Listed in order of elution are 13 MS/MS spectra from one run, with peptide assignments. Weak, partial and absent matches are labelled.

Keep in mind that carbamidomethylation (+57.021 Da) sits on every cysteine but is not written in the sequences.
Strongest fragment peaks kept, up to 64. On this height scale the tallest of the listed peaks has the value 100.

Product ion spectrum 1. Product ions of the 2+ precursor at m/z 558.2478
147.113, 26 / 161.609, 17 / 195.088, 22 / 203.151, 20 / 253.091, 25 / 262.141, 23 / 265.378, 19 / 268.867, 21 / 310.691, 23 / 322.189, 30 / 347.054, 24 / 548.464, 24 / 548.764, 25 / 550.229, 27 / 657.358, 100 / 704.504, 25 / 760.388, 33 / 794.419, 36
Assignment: no confident match

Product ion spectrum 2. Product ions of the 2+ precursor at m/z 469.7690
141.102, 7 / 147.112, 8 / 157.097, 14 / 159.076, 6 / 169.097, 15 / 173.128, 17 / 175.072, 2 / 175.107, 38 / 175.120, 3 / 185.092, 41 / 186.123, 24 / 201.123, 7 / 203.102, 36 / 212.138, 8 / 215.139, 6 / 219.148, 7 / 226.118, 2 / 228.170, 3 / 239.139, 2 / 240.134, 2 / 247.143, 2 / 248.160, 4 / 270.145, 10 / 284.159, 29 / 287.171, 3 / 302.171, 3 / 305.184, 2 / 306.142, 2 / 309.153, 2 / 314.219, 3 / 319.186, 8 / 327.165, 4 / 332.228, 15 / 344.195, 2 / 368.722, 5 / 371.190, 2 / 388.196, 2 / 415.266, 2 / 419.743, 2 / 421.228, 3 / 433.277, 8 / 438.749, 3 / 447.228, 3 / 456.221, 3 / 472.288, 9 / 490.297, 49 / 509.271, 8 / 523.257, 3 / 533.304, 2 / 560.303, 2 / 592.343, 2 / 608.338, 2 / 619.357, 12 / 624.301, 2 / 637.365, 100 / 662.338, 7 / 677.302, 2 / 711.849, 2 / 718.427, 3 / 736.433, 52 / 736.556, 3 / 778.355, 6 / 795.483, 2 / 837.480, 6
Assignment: no peptide assigned

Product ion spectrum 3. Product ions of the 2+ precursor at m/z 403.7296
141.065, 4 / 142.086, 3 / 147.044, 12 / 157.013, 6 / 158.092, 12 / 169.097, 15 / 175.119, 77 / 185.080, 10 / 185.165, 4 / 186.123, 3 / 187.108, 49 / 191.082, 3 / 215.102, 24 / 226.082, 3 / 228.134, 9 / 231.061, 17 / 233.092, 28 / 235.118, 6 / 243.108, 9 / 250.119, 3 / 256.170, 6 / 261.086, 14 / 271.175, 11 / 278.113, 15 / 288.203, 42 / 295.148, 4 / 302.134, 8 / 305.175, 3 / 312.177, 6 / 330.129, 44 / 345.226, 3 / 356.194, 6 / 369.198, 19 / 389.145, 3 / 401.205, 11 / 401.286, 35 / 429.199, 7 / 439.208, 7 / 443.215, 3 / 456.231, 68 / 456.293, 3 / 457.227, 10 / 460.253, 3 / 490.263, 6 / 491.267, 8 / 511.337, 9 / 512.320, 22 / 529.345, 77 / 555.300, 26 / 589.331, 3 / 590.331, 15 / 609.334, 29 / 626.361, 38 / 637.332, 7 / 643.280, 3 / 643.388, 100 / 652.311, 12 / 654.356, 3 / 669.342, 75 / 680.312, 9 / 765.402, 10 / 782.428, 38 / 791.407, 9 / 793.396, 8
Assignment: no peptide assigned

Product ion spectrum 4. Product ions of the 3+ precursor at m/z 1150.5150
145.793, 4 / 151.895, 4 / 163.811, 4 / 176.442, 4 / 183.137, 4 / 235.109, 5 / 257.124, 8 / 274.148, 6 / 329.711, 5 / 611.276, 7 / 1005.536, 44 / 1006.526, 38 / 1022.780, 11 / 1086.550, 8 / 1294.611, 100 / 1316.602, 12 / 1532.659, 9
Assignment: no confident match

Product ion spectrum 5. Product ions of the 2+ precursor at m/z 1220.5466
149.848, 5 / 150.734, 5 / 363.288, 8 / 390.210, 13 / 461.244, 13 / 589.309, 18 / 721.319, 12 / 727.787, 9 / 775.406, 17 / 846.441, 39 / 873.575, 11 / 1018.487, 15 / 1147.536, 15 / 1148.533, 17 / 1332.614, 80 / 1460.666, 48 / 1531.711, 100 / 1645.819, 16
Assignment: unknown

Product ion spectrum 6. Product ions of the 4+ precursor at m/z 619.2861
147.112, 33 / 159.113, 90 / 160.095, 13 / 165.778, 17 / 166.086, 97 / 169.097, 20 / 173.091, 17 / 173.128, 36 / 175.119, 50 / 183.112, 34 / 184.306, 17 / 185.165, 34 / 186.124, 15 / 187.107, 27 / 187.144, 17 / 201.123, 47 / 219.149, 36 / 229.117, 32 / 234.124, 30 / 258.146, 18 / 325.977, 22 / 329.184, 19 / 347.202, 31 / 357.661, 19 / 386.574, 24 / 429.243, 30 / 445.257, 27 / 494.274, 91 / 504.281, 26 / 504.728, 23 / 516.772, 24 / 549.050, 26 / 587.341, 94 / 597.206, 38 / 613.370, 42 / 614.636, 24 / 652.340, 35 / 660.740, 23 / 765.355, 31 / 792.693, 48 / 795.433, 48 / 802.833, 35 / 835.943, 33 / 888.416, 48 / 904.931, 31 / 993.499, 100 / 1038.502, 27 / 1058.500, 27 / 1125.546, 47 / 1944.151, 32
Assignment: none found

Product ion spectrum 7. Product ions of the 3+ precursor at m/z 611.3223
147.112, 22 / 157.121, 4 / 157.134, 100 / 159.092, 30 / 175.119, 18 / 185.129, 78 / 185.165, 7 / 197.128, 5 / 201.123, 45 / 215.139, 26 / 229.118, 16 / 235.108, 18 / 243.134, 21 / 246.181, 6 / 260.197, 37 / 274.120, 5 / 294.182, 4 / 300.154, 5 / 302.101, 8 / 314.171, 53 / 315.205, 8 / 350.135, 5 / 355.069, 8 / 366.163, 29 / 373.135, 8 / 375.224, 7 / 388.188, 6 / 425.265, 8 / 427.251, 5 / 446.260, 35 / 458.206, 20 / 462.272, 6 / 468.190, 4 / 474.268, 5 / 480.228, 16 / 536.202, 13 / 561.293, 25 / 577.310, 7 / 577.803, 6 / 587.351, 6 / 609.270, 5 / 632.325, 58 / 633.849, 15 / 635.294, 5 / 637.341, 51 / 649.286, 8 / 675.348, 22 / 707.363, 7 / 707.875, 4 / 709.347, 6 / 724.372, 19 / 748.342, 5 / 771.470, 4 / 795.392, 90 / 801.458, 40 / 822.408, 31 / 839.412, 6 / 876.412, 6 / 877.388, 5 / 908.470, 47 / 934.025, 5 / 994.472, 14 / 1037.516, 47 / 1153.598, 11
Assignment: none found

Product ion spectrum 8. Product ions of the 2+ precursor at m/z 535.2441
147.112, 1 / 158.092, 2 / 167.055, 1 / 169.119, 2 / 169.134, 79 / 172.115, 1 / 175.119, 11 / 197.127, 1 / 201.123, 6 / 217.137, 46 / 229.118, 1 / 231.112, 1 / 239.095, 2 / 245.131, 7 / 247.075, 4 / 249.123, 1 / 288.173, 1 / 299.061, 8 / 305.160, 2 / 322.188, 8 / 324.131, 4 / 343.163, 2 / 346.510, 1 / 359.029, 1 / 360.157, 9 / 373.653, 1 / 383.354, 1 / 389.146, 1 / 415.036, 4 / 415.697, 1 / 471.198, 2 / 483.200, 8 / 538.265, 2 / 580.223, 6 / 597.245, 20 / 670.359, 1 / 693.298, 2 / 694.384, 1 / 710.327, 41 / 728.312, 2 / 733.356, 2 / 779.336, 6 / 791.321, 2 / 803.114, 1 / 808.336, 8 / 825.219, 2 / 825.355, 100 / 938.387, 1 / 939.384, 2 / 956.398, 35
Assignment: DIMMEAGFR (long shot, 20%); IDMMEAGFR (long shot, 10%); another sequence or form (likely, 70%)
The order of two neighbouring residues is in doubt.
Identified fragments (first sequence):
* 158.092 = y1-NH3
* 175.119 = y1
* 201.123 = a2
* 229.118 = b2
* 305.160 = y2-NH3
* 322.188 = y2
* 360.157 = b3
* 693.298 = y6-NH3
* 710.327 = y6

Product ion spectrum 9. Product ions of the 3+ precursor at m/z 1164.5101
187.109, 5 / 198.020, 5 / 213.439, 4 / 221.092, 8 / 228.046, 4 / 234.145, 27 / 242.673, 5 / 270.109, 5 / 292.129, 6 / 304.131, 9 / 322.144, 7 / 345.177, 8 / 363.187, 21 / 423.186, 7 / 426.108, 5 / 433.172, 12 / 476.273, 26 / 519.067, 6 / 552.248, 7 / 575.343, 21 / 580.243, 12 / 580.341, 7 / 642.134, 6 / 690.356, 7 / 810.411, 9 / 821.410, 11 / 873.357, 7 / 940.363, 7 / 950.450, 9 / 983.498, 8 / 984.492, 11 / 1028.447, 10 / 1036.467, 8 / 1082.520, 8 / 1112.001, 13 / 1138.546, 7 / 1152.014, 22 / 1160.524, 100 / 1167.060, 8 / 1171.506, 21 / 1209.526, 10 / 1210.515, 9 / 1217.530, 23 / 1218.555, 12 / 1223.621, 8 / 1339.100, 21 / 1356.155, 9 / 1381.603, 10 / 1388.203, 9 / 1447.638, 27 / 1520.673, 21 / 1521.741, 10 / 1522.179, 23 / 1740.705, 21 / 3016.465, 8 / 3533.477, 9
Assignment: YGTEFSEGSVNPPASVKDDEGNEMEMDVIESK as its M+1 isotope (very likely, 90%)
Identified fragments:
* 187.109 = SV internal
* 221.092 = b2
* 234.145 = y2
* 304.131 = b3-H2O
* 322.144 = b3
* 345.177 = y3-H2O
* 363.187 = y3
* 433.172 = b4-H2O
* 476.273 = y4
* 575.343 = y5
* 580.243 = b5-H2O
* 690.356 = y6
* 821.410 = y7
* 940.363 = b9-H2O
* 950.450 = y8
* 1112.001 = y20(2+)
* 1152.014 = y21-NH3(2+)
* 1160.524 = y21(2+)
* 1171.506 = b11
* 1210.515 = y10
* 1217.530 = y22(2+)
* 1339.100 = y25(2+)
* 1381.603 = y12
* 1520.673 = y28(2+)
* 1740.705 = y15

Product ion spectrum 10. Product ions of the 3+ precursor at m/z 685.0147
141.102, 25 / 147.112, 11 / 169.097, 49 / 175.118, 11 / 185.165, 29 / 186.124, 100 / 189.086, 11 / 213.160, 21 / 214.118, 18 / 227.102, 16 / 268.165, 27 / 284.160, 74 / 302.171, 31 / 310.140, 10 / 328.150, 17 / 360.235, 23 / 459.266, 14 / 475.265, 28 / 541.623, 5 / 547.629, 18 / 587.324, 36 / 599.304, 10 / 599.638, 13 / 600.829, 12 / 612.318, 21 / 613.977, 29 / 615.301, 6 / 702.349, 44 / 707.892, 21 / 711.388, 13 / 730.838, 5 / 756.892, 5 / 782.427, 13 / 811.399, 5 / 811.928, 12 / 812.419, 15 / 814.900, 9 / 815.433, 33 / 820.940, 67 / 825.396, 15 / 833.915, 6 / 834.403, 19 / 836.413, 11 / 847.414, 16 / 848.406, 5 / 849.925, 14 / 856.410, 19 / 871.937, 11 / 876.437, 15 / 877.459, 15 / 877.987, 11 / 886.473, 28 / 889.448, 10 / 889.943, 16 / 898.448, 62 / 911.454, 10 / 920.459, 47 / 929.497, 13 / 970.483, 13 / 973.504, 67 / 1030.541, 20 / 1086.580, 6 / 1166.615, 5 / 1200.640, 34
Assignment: no confident match

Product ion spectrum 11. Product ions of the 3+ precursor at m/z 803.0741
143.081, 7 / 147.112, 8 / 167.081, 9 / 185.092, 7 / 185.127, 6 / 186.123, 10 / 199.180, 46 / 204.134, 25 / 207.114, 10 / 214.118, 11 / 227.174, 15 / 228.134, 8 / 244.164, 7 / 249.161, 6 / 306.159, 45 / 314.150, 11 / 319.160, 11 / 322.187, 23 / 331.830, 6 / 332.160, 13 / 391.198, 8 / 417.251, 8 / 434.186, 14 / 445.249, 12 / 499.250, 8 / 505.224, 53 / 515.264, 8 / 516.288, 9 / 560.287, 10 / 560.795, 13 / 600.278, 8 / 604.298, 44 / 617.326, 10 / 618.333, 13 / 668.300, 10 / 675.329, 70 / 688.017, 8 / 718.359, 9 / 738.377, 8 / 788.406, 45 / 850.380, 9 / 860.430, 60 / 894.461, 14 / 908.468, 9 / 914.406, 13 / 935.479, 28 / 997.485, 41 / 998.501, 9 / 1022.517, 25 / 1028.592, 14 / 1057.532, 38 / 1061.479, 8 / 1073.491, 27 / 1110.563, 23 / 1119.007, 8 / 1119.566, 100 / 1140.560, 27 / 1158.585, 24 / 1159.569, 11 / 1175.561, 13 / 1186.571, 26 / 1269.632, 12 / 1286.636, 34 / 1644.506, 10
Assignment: no reliable match
Seems to contain ions of: SFIHDTESGVLILHGPTALDMR/3 at m/z 803.75, with y2 306.159, b5 600.278, y8 860.430, y9 997.485, b10 1073.491, b11 1186.571

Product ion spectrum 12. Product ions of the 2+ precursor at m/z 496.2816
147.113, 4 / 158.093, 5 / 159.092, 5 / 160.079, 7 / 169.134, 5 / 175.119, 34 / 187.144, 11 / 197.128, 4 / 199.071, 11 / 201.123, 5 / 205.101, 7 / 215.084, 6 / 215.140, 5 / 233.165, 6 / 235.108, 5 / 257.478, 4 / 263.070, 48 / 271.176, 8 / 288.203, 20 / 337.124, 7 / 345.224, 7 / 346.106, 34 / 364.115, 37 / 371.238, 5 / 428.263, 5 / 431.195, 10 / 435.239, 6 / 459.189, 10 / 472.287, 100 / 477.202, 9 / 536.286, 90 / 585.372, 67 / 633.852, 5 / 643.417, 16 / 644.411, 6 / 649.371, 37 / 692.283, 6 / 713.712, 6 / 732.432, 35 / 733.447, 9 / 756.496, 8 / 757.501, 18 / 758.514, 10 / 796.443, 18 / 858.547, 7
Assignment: unknown

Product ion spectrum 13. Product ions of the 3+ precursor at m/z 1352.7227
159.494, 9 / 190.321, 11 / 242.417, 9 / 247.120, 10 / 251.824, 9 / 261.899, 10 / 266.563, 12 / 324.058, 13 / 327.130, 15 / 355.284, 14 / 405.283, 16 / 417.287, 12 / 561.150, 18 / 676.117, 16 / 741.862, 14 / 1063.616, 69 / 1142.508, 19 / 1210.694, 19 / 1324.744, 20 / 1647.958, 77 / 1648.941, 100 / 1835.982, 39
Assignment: unassigned

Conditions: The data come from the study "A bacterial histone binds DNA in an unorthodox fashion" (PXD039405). The study tests whether the histone-fold protein Bd0055 is an abundant chromatin component in the predatory bacterium Bdellovibrio bacteriovorus. Label-free proteomics was done on whole cell extracts of attack-phase cells and on sucrose-gradient fractions (soluble top fraction versus nucleoid fraction) to measure protein abundance and nucleoid enrichment. This deposit holds whole cell extract runs and top-fraction runs, each in duplicate. The sample: organism: Bdellovibrio bacteriovorus; material: cells; extract: whole cell extract; method: Q Exactive, HCD, 120 min gradient. The peptides come from proteins digested with trypsin. The technique used to fragment the peptides was HCD.